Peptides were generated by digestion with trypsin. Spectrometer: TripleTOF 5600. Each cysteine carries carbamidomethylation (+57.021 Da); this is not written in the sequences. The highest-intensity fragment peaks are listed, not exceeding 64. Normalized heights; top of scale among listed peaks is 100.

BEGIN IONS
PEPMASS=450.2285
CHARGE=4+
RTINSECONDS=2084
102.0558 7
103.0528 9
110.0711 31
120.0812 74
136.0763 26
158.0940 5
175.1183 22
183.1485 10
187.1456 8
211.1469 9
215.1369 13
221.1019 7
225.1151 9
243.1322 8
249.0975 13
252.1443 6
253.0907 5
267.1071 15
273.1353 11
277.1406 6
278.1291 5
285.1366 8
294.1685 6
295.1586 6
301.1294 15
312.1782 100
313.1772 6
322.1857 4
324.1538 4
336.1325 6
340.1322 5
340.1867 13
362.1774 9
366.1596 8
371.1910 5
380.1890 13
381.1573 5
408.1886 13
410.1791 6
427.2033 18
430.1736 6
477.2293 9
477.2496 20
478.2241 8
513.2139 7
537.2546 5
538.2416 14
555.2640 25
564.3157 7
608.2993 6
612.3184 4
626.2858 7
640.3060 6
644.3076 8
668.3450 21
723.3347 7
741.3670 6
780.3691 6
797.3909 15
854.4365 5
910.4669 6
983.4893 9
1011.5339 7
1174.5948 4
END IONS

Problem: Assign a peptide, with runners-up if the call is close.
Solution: FPLEHYTLELQDHR
Posterior probability: 99%

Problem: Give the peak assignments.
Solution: 175.1183 [y1]; 312.1782 [y2]; 427.2033 [y3]; 555.2640 [y4]; 668.3450 [y5]; 797.3909 [y6]; 910.4669 [y7]; 1011.5339 [y8]; 1174.5948 [y9]; 158.0940 [y1-NH3]; 294.1685 [y2-H2O]; 410.1791 [y3-NH3]; 537.2546 [y4-H2O]; 538.2416 [y4-NH3]; 780.3691 [y6-NH3]; 983.4893 [b8-H2O]; 243.1322 [int. LE]; 249.0975 [int. EH-H2O]; 267.1071 [int. EH]; 273.1353 [int. HY-CO]; 301.1294 [int. HY]; 340.1867 [int. PLE]; 371.1910 [int. ELQ]; 430.1736 [int. EHY]; 477.2496 [int. PLEH]; 640.3060 [int. PLEHY]; 102.0558 [immonium E]; 110.0711 [immonium H]; 120.0812 [immonium F]; 136.0763 [immonium Y]

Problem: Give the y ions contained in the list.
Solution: y1, y2, y3, y4, y5, y6, y7, y8 and y9.

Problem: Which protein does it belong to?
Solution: Nucleoporin 210 like (NUP210L, G1T214), residues 284 to 297.

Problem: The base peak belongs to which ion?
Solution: m/z 312.1782 = y2; the last 2 residues (HR), charge 1+.

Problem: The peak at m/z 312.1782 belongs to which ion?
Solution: Ion y2 is the peak at m/z 312.1782: the last 2 residues (HR), charge 1+.